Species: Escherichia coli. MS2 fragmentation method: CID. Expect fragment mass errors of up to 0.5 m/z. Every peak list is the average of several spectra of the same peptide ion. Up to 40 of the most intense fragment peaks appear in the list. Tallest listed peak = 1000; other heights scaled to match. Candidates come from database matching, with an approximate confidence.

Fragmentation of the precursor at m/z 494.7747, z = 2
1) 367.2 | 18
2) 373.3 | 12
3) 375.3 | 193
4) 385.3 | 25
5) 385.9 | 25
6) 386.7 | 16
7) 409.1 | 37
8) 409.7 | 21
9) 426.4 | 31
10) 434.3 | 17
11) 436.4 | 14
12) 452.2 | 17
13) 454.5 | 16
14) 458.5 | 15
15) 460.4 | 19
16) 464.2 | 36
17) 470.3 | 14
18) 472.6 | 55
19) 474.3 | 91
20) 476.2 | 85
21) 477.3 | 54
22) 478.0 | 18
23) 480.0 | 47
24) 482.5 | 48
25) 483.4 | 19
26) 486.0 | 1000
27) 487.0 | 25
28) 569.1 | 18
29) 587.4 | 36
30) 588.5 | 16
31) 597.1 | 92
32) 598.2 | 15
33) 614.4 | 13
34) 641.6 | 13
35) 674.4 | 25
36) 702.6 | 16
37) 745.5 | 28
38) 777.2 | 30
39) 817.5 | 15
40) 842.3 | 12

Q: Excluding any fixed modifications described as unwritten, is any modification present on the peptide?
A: No reportable modification.

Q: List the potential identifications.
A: QDASLVSIR
Posterior probability: 0.99

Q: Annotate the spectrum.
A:
y3 +SIR 375.3
y4 +V 474.3
y5 +L 587.4
y6 +S 674.4
y7 +A 745.5
parent-H2O^2 486.0
y5 13C 588.5

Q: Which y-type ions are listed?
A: y3, y4, y5, y6 and y7.

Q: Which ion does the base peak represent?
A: The peak at m/z 486.0 is parent-H2O^2: the whole peptide after loss of water.

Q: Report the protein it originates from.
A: Thiosulfate sulfurtransferase YnjE (ynjE, P78067), residues 306 to 314.